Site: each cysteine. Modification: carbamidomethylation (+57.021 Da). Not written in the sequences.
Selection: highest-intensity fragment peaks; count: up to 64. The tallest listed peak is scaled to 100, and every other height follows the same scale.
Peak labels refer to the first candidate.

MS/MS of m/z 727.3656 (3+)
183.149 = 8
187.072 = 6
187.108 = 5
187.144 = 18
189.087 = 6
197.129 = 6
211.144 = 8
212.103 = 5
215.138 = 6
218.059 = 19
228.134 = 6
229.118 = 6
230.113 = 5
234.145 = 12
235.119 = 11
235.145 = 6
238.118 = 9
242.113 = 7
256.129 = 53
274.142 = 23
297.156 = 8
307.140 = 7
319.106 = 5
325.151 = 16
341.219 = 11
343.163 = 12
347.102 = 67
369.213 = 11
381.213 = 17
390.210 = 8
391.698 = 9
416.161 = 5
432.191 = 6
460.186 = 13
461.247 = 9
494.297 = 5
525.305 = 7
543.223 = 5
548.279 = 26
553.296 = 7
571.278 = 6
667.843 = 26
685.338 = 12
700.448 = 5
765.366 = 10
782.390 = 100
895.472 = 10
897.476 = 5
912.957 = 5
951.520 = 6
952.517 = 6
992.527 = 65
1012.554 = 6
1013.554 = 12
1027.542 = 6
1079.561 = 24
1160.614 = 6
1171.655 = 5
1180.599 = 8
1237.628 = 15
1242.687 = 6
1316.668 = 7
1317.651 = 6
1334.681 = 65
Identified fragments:
  183.149 internal LP-CO
  187.072 internal GE
  187.144 internal TI-CO
  189.087 internal TS
  197.129 internal TI-H2O
  211.144 internal LP
  215.138 internal TI
  218.059 internal CG
  235.119 internal PH
  256.129 b3-H2O
  274.142 b3
  343.163 internal PGTS
  347.102 internal CGE
  369.213 b4-H2O
  390.210 y4
  391.698 y8++
  432.191 internal TICG
  460.186 internal ICGE
  461.247 y5
  548.279 y6
  553.296 internal PGTSPL
  667.843 y14++
  685.338 y7
  765.366 y8-NH3
  782.390 y8
  895.472 y9
  992.527 y10
  1079.561 y11
  1180.599 y12
  1237.628 y13
  1316.668 y14-H2O
  1317.651 y14-NH3
  1334.681 y14
Peptide call: TATICGELPGTSPLPHSAGASR (99%)
Monoisotopic mass: 2179.0692 Da
Precursor mass error: +2.7 ppm
Explained intensity: 76%
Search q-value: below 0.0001
Species: Leishmania mexicana

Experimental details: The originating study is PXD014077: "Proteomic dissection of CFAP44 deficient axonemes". This one is from Leishmania mexicana MHOM/GT/2001/U1103. Conditions of this sample: strain: MHOM/GT/2001/U1103 Cas9 T7; material: flagellar skeletons (axonemes) of promastigotes; genotype: parental (Cas9 T7); extract: detergent- and salt-insoluble flagellar skeleton fraction. enzyme=trypsin. Spectra from Q Exactive, fragmentation method HCD.